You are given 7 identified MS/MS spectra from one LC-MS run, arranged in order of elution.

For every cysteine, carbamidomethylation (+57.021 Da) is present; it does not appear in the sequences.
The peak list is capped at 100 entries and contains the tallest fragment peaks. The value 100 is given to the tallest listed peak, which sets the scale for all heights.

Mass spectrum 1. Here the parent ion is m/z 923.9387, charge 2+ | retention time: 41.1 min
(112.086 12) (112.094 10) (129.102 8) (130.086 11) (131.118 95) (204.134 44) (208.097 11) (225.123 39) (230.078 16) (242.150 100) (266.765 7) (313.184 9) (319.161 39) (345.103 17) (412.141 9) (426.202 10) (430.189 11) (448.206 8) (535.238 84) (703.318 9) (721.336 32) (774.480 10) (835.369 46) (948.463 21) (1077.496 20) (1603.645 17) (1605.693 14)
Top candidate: LQADGGDIELNSVSEDGK 99%
Formula: C75H123N21O33
Bond coverage: 10 of 17
From protein: NifU family protein (TPE_1102, S5ZZD1)
Order taken from the database: L1-Q2, D4-I8, S12-V13, G17-K18
Peak labels: y1-H2O at 129.10, y1-NH3 at 130.09, y2 at 204.13, b2-NH3 at 225.12, int(DGG) at 230.08, b2 at 242.15, b3 at 313.18, y3 at 319.16, int(DGGD) at 345.10, y4-H2O at 430.19, y4 at 448.21, y5 at 535.24, y7-H2O at 703.32, y7 at 721.34, y8 at 835.37, y9 at 948.46, y10 at 1077.50, y16 at 1605.69

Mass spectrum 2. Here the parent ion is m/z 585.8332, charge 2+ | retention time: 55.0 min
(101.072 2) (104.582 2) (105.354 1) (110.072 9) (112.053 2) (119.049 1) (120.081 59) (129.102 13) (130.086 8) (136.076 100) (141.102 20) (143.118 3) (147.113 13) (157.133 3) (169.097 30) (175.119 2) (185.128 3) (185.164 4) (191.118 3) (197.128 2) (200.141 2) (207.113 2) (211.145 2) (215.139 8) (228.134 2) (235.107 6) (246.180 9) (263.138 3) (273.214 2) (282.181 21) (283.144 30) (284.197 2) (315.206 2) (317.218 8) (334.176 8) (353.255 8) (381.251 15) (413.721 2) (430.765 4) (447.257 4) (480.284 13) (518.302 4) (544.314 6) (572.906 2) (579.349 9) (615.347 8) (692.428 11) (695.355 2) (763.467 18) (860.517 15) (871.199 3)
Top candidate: YFPALVYAVK 99%
Formula: C60H87N11O13
Bond coverage: 8 of 9
From protein: Uncharacterized protein (TPE_0668, S6A840)
Order taken from the database: Y1-F2
Peak labels: Imm-F at 120.08, y1-H2O at 129.10, y1-NH3 at 130.09, Imm-Y at 136.08, int(PA-CO) at 141.10, y1 at 147.11, int(AL-CO) at 157.13, int(PA) at 169.10, int(AL) at 185.13, int(YA-CO) at 207.11, int(YA) at 235.11, y2 at 246.18, int(VY) at 263.14, int(PAL) at 282.18, a2 at 283.14, int(ALV) at 284.20, y3 at 317.22, int(VYA) at 334.18, int(PALV) at 381.25, y8^2 at 430.77, int(ALVY) at 447.26, y4 at 480.28, int(PALVY) at 544.31, y5 at 579.35, int(PALVYA) at 615.35, y6 at 692.43, y7 at 763.47, y8 at 860.52

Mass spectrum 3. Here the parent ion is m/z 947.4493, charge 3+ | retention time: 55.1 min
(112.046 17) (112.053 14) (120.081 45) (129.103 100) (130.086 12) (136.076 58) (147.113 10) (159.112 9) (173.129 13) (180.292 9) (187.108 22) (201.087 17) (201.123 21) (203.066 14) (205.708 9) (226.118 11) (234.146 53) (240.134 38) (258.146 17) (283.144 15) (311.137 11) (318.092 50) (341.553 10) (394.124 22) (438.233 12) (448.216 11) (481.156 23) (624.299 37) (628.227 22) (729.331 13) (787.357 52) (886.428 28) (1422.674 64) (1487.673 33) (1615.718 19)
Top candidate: ISDDYFVSVAEKPQM[+15.9949]EVVYGEGFSK 90%
Formula: C128H190N28O43S
Bond coverage: 7 of 24
From protein: Uncharacterized protein (TPE_1064, S5ZTV4)
Order taken from the database: I1-S2, D3-V17, G20-E21, G22-F23
Peak labels: Imm-F at 120.08, y1-H2O at 129.10, y1-NH3 at 130.09, Imm-Y at 136.08, y1 at 147.11, a2 at 173.13, b2 at 201.12, y2 at 234.15, int(SVA-H2O) at 240.13, int(SVA) at 258.15, int(SDD) at 318.09, int(DDY) at 394.12, y4 at 438.23, int(SDDY) at 481.16, y6 at 624.30, y7 at 787.36, y8 at 886.43

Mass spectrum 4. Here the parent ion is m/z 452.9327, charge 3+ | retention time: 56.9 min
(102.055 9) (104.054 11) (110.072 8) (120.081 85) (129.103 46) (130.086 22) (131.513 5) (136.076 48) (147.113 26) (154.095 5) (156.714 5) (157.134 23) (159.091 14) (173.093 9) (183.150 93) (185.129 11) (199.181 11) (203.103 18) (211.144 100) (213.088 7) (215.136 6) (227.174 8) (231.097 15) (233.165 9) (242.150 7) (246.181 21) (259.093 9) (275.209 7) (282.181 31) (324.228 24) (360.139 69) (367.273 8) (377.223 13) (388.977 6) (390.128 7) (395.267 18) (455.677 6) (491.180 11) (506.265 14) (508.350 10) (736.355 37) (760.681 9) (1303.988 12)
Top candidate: LAPIIITEEMVK 99%
Formula: C62H109N13O18S
Bond coverage: 9 of 11
From protein: proton-translocating NAD(P)(+) transhydrogenase (TPE_1738, S5ZNP3)
Order taken from the database: L1-A2, T7-E8
Peak labels: Imm-E at 102.06, Imm-M at 104.05, y1-H2O at 129.10, y1-NH3 at 130.09, y1 at 147.11, a2 at 157.13, b2 at 185.13, y2 at 246.18, b3 at 282.18, int(PII) at 324.23, int(TEE) at 360.14, a4 at 367.27, y3 at 377.22, b4 at 395.27, int(TEEM) at 491.18, y4 at 506.27, b5 at 508.35, y6 at 736.36

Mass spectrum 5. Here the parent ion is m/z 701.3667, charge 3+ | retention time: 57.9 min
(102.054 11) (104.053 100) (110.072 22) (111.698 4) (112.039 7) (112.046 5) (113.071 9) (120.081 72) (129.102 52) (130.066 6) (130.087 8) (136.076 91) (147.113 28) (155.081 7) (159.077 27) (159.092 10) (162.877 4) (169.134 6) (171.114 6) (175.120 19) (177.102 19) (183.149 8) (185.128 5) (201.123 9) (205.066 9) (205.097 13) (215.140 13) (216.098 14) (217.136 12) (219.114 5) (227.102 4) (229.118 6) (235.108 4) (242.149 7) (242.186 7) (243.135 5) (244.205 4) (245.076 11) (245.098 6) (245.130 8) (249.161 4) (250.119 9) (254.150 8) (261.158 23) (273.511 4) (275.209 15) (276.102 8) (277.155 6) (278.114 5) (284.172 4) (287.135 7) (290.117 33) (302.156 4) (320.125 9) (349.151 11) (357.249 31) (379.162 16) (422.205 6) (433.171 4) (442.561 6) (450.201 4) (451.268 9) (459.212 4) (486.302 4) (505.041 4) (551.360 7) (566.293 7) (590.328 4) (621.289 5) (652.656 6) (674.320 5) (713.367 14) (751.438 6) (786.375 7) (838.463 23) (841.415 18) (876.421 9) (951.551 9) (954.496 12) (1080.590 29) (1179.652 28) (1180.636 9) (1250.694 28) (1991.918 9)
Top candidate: TGMLATNYAVELSAEYLKK 99%
Formula: C94H152N22O30S
Bond coverage: 11 of 18
From protein: pyridoxal kinase (thiD, S6A379)
Order taken from the database: T1-G2, L4-Y8, A14-E15, Y16-L17
Peak labels: Imm-E at 102.05, Imm-M at 104.05, y1-H2O at 129.10, y1-NH3 at 130.09, Imm-Y at 136.08, y1 at 147.11, b2 at 159.08, y2 at 275.21, int(ATN) at 287.14, b3 at 290.12, int(GML) at 302.16, int(NYA) at 349.15, int(TNY) at 379.16, int(ATNY) at 450.20, y4 at 551.36, y10^2 at 590.33, y6 at 751.44, y7 at 838.46, y8 at 951.55, y9 at 1080.59, y10 at 1179.65, y11 at 1250.69

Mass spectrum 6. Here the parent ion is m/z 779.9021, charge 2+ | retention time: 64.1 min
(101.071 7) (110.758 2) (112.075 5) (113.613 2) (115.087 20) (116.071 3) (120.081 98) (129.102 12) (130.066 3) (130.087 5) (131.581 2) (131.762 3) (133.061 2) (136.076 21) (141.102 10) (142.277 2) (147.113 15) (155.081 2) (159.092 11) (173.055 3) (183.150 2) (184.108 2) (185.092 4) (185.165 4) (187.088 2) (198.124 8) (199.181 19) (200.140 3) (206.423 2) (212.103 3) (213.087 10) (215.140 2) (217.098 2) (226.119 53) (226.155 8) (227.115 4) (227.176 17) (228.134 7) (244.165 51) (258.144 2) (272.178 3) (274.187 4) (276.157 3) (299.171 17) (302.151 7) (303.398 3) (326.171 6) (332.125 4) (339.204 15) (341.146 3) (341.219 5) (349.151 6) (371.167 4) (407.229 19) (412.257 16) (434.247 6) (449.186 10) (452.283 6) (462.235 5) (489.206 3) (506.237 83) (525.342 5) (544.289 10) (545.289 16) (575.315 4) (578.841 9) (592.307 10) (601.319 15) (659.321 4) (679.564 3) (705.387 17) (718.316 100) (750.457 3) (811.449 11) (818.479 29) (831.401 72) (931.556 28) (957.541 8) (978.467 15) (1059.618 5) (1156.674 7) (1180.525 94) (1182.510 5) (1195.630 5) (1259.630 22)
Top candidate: LWPGFM[+15.9949]PLPIDEK 90%
Formula: C75H111N15O19S
Bond coverage: 5 of 12
From protein: Trypsin domain/PDZ (TPE_2201, S5ZWC2)
Order taken from the database: L1-W2, P3-F5, P7-D11
Peak labels: Imm-F at 120.08, y1-H2O at 129.10, y1-NH3 at 130.09, y1 at 147.11, Imm-W at 159.09, y2-H2O at 258.14, a2 at 272.18, y2 at 276.16, y9-H2O^2 at 544.29, b5 at 601.32, y7 at 811.45, y11-CH4SO at 1195.63, y11 at 1259.63
Likely interfering peptide: SRFDPDLFSDPQIIINAYPK, charge 3, m/z 779.40; its peaks: y2 at 244.17, y3 at 407.23, b4 at 506.24, y5 at 592.31, y6 at 705.39, b6 at 718.32, y7 at 818.48, b7 at 831.40, y8 at 931.56, b8 at 978.47, y9 at 1059.62, y10 at 1156.67, b10 at 1180.53

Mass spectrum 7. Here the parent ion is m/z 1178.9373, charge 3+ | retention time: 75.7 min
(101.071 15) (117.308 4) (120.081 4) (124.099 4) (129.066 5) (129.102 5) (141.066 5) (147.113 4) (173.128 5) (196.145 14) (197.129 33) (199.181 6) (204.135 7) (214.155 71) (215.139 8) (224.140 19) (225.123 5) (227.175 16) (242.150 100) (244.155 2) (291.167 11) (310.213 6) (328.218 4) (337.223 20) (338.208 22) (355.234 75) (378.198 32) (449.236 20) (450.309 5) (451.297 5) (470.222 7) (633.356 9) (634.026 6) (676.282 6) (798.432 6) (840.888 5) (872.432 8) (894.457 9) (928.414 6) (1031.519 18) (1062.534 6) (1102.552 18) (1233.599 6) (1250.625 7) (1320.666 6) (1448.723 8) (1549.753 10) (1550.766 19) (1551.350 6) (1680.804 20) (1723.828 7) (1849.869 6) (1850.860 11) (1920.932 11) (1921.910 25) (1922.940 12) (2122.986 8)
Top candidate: QLILTGEGNTDSAITVAGLMTGAAFAHNFALASSGK 90%
Formula: C154H248N42O51S
Bond coverage: 15 of 35
From protein: Uncharacterized protein (TPE_0926, S5ZLG8)
Order taken from the database: Q1-L2, L4-L19, G22-A23, A24-F25, N28-F29, A30-L31
Peak labels: a1 at 101.07, Imm-F at 120.08, int(AG) at 129.07, y1-H2O at 129.10, y1 at 147.11, int(LT-H2O) at 197.13, int(LI-CO) at 199.18, y2 at 204.14, a2 at 214.16, int(LT) at 215.14, b2-H2O at 224.14, y5^2 at 225.12, int(LI) at 227.18, b2 at 242.15, y3 at 291.17, b3-H2O at 337.22, b3-NH3 at 338.21, b3 at 355.23, y4 at 378.20, y5 at 449.24, b4-H2O at 450.31, b4-NH3 at 451.30, y7 at 633.36, y9 at 894.46, y10 at 1031.52, y11 at 1102.55, y13 at 1320.67, y15 at 1448.72, y16 at 1549.75, y17 at 1680.80

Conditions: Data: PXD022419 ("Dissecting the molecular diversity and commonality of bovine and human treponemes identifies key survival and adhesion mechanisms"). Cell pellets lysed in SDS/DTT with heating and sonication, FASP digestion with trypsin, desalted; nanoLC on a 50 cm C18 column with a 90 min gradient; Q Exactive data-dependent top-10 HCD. Conditions of this sample: organism: Treponema pedis; material: cell pellet. Protease for the digest: trypsin. Acquisition was done on Q Exactive.